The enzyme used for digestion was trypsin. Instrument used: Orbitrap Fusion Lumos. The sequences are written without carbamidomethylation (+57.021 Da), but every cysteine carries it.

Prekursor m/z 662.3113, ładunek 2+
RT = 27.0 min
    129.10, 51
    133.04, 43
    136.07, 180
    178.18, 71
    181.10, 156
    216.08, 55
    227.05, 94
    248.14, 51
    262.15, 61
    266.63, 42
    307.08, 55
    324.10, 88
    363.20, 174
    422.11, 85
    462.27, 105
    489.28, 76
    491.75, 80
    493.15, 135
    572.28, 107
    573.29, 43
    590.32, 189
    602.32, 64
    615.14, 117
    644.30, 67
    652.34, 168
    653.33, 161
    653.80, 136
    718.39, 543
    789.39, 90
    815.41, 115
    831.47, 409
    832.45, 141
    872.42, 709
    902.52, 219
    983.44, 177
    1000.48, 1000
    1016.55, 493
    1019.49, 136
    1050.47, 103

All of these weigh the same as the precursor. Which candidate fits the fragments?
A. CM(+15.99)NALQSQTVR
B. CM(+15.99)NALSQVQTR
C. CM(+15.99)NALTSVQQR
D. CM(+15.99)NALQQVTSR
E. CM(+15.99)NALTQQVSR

Final answer: D, CM(+15.99)NALQQVTSR.

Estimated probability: 0.99
Annotated peaks:
262.15: y2+
363.20: y3+
462.27: y4+
590.32: y5+
718.39: y6+
831.47: y7+
902.52: y8+
1016.55: y9+
422.11: b3+
493.15: b4+
573.29: y5-NH3+
133.04: a1+
653.80: parent-NH3++